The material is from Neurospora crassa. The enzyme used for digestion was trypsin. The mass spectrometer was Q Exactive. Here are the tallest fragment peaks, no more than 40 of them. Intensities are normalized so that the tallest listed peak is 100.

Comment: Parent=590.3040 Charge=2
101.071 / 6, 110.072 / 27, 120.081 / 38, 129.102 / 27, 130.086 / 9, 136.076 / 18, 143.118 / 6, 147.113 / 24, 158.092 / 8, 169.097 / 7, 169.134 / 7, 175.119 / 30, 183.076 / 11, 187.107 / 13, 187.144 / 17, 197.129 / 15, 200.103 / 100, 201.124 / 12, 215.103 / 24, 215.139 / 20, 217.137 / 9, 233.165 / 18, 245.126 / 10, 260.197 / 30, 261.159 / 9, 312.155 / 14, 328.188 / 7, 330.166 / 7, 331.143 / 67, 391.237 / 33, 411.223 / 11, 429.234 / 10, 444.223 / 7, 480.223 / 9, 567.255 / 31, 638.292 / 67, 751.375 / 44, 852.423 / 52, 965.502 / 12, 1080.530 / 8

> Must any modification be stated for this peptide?
No reportable modification.

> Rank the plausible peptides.
VDITLASSMSR (prob. 0.99)

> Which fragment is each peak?
175.12: y1 +R | 480.22: y4 +SMS | 567.26: y5 +S | 638.29: y6 +A | 751.38: y7 +L | 852.42: y8 +T | 965.50: y9 +I | 1080.53: y10 +D | 215.10: b2 +VD | 328.19: b3 +I | 429.23: b4 +T | 158.09: y1-NH3 | 245.13: y2-NH3 | 411.22: b4-H2O | 187.11: a2 | 312.16: int DIT-H2O | 330.17: int DIT

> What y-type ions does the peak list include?
y1, y4, y5, y6, y7, y8, y9 and y10.

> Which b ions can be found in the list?
b2, b3 and b4.

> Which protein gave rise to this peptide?
ATP-dependent RNA helicase has-1 (has-1, Q7S2N9), residues 549 to 559.

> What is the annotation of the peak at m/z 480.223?
m/z 480.223 is y4: the last 4 residues (SMSR), charge 1+.